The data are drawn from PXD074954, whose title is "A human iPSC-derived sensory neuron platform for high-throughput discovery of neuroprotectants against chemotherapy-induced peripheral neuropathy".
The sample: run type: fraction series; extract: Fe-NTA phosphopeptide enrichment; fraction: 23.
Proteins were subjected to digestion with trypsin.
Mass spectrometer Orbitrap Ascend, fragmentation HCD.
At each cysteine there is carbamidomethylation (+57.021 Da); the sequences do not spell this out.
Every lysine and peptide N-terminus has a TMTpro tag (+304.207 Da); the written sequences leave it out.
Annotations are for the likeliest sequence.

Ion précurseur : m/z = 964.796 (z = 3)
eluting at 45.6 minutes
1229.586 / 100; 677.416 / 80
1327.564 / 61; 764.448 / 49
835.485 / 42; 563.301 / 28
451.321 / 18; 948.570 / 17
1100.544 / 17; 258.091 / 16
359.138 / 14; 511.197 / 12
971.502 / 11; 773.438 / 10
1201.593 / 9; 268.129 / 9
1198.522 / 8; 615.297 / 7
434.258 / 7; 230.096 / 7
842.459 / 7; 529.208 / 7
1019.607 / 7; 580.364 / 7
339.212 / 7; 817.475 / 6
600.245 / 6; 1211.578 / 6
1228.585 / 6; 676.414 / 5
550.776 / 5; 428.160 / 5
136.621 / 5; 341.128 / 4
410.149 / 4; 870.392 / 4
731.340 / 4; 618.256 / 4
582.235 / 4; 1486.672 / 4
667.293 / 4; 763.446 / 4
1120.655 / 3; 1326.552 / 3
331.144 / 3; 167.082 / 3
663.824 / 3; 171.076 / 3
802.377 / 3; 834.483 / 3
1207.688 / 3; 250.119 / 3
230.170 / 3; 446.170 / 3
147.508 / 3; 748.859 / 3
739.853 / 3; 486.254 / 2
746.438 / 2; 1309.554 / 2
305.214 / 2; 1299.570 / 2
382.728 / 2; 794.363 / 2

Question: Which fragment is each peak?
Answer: 230.096 internal-PC-CO; 258.091 internal-PC; 305.214 tag ion; 339.212 y3^2; 341.128 internal-PCT-H2O; 359.138 internal-PCT; 382.728 y4^2; 434.258 b1; 446.170 internal-PCTS; 451.321 y1; 563.301 b2; 580.364 y2; 618.256 internal-PCTSTA; 677.416 y3; 746.438 y4-H2O; 764.448 y4; 773.438 b4; 817.475 y5-H2O; 835.485 y5; 842.459 b5-H3PO4; 948.570 y6; 971.502 b6-H3PO4; 1019.607 y7; 1100.544 b7-H3PO4; 1120.655 y8; 1198.522 b7; 1207.688 y9; 1229.586 b8-H3PO4; 1299.570 a8; 1309.554 b8-H2O; 1327.564 b8; 1486.672 b10-H3PO4

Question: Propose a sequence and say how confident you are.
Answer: EEPLS(+79.97)EEEPCTSTAIASPEK
Match confidence: secure
Lower-ranked matches: none close